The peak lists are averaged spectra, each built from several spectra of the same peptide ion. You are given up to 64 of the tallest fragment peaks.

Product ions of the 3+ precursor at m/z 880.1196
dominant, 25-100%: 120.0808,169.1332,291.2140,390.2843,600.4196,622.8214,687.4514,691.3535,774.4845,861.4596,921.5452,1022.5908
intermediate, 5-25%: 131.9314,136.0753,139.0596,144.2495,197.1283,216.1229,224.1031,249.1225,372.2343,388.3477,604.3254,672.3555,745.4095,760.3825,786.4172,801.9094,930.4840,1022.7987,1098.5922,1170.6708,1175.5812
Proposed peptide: (+144.10)-VQMTSLGSTGS(+79.97)PVFTFSSPIVK(+144.10) (favoured, 65%); alternatively (+144.10)-VQMTSLGS(+79.97)TGSPVFTFSSPIVK(+144.10) (outside chance, 30%); alternatively (+144.10)-VQMTSLGST(+79.97)GSPVFTFSSPIVK(+144.10) (outside chance, 5%)
Protein match: Nuclear pore complex protein Nup153 (Nup153, E9Q3G8); Protein positions: 510-531; Protein's organism: Mus musculus
Explained peaks, taking the likeliest candidate: y1 (291.2140), y2 (390.2843), y4 (600.4196), y5 (687.4514), y6 (774.4845), y7 (921.5452), y8 (1022.5908), b2 (372.2343), b4 (604.3254), b5 (691.3535), b7 (861.4596), b6-H2O (786.4172), b8-H2O (930.4840), b11-H3PO4 (1175.5812), int. PV-CO (169.1332), int. PV (197.1283), int. FT (249.1225), immonium F (120.0808)

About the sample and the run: The sample analysed here came from Mus musculus. The peptide ions were fragmented by HCD.